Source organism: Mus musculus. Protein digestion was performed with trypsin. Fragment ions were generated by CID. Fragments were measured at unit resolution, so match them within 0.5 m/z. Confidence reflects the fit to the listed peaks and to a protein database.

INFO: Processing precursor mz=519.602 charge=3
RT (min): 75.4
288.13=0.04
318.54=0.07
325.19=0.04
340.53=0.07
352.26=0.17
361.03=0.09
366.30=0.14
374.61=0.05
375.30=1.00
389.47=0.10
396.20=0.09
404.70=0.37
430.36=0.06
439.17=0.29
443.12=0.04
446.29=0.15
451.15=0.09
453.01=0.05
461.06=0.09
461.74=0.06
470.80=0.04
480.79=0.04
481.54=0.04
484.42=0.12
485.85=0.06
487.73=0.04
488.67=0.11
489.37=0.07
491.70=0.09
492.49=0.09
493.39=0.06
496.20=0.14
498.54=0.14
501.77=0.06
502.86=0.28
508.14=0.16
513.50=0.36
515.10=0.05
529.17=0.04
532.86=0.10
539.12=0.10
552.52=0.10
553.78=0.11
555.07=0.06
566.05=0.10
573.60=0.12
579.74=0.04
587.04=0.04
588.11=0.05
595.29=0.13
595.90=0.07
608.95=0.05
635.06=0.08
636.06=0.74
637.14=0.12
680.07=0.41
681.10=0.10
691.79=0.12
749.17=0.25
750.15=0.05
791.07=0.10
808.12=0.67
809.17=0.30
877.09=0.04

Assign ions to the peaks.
{"y2 +LR": 288.13, "y3 +Y": 451.15, "y4 +D": 566.05, "y5 +N": 680.07, "y5++": 340.53, "y6 +Q": 808.12, "y6++": 404.70, "y7++ +I": 461.06, "b3 +[+229.1629]-YNE": 636.06, "b4 +I": 749.17, "b5++ +Q": 439.17, "b6++ +N": 496.20, "b7++ +D": 553.78, "b8++ +Y": 635.06, "b9++ +L": 691.79, "precursor-H2O+++": 513.50, "b3 isotope": 637.14, "y5 isotope": 681.10, "b4 isotope": 750.15, "y6 isotope": 809.17}

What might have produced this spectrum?
[+229.1629]-YNEIQNDYLR (prob. 99%)